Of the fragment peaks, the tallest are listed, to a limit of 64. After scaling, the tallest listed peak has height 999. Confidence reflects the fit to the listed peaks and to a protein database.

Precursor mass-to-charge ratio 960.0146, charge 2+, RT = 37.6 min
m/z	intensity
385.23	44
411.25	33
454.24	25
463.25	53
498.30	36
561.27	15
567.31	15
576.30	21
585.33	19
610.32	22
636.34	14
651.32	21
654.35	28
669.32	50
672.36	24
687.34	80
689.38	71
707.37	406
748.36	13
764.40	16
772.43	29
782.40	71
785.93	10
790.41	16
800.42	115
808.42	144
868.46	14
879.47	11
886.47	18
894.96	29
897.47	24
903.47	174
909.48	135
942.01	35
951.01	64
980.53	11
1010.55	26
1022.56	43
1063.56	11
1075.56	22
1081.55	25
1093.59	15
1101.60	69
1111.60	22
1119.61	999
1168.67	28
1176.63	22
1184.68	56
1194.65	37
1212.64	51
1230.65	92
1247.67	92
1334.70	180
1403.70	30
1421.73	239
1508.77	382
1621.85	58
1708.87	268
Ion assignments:
y4 463.25
y5 610.32
y6 707.37
y7 808.42
y8 909.48
y9 1022.56
y10 1119.61
y11 1247.67
y12 1334.70
y13 1421.73
y14 1508.77
y15 1621.85
y16 1708.87
y17++ 903.47
b4 411.25
b5 498.30
b6 585.33
b7 672.36
b8 800.42
b9 897.47
b10 1010.55
b11 1111.60
b12 1212.64
y7-H2O 790.41
y10-H2O 1101.60
y11-NH3 1230.65
y13-H2O 1403.70
y17-NH3++ 894.96
b6-H2O 567.31
b7-H2O 654.35
b8-H2O 782.40
b9-H2O 879.47
b11-H2O 1093.59
b12-H2O 1194.65
prec-H2O++ 951.01
internal-PFTQS 561.27
Best candidate: IPSLSSSQPLTTPFTQSK
Reliability: very strong
Precursor mass error: +5.2 ppm
Share of listed intensity explained: 86%
Bonds covered: 14 of 17
Peptide ends: one end was not made by the enzyme
Order taken from the database: T15-K18

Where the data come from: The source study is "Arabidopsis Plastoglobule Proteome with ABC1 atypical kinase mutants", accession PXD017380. The biological material was derived from Arabidopsis thaliana. Sample conditions: strain: Col-0; time: 2.5 weeks growth; medium: soil, 16 hour photoperiod. The digesting enzyme was trypsin. Tandem mass spectra were obtained on Q Exactive.